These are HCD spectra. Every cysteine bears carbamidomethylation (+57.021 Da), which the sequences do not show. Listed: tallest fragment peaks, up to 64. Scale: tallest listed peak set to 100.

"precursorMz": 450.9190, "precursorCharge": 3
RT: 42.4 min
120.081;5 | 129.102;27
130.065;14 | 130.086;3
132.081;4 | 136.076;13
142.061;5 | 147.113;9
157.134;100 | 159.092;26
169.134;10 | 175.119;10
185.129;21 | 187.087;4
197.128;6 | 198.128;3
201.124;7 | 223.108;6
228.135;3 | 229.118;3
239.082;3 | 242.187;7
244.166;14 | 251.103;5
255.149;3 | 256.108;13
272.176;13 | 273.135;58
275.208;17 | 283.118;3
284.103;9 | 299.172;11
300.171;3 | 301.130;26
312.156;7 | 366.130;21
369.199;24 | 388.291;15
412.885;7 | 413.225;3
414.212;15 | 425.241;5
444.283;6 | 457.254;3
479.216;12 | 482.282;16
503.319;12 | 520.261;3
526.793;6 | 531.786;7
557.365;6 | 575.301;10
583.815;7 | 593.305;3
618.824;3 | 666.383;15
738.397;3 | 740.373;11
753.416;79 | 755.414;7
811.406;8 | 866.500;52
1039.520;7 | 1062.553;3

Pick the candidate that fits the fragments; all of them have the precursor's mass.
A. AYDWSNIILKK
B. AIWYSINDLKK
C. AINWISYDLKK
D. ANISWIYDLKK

C.

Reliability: 0.99
Explained peaks: {"147.113": "y1", "275.208": "y2", "388.291": "y3", "503.319": "y4", "666.383": "y5", "753.416": "y6", "866.500": "y7", "526.793": "y8++", "583.815": "y9++", "185.129": "b2", "299.172": "b3", "129.102": "y1-H2O", "130.086": "y1-NH3", "425.241": "y7-NH3++", "575.301": "y9-NH3++", "157.134": "a2", "201.124": "IS internal", "223.108": "SY-CO internal", "228.135": "IN internal", "229.118": "DL internal", "242.187": "LK internal", "251.103": "SY internal", "272.176": "WI-CO internal", "273.135": "NW-CO internal", "300.171": "WI internal", "301.130": "NW internal", "366.130": "SYD internal", "414.212": "INW internal", "479.216": "ISYD internal", "136.076": "immonium Y", "159.092": "immonium W"}